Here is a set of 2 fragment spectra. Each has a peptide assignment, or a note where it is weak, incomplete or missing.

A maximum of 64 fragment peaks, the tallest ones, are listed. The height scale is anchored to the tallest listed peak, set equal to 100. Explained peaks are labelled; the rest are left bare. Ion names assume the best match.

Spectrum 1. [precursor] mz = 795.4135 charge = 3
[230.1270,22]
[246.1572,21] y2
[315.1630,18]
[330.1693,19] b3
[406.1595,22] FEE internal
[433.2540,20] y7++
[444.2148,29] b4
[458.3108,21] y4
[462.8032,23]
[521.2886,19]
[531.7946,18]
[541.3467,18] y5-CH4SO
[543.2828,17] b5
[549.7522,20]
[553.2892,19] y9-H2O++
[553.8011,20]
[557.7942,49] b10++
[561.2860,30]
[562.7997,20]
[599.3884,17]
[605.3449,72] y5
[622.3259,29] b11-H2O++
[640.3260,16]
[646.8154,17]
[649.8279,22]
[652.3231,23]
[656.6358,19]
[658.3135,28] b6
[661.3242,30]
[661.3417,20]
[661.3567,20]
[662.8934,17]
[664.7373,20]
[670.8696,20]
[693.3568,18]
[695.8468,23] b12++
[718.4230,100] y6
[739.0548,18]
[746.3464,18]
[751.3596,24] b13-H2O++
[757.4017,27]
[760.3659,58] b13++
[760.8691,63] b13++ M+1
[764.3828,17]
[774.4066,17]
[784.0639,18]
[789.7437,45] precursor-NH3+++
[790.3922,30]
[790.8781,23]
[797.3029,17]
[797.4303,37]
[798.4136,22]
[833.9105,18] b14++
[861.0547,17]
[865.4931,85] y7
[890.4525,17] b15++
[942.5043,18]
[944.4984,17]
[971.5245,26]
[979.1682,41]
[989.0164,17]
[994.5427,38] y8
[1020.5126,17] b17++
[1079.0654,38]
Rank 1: LDTNVDKQLSFEEFIM(+15.99)LVAR (very strong)
Chemical formula: C106H170N26O34S
Error: +3.9 ppm
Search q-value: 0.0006
Precursor neutral mass: 2383.219 Da

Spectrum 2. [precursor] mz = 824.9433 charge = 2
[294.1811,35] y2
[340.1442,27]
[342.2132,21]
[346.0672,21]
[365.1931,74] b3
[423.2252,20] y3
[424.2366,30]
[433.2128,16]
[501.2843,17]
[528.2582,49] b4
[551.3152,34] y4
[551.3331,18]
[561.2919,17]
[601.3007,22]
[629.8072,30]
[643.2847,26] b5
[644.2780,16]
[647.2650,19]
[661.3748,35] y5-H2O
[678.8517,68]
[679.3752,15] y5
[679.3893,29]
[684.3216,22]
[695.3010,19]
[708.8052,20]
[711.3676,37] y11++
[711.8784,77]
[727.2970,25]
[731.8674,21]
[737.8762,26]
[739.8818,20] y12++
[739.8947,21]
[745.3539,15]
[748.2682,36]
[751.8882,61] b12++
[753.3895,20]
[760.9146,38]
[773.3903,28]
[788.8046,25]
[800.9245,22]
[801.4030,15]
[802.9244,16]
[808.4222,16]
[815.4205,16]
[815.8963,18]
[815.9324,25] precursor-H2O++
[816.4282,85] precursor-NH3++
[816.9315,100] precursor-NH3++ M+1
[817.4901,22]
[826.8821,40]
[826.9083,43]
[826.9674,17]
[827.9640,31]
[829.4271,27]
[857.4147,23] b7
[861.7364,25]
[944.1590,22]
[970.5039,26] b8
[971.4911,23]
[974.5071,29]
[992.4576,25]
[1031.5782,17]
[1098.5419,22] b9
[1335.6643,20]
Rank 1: (+57.02)-LGHYDTLIQKEFK (moderate)
Precursor neutral mass: 1647.872 Da

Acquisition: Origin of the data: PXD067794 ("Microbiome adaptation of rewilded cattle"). Species sampled: Bos taurus. Conditions of this sample: material: feces; setting: rewilded free-ranging herd, forest and coastal foraging; extract: microbial cell protein, in-gel tryptic digest. The digesting enzyme was trypsin. The mass spectrometer was timsTOF Pro.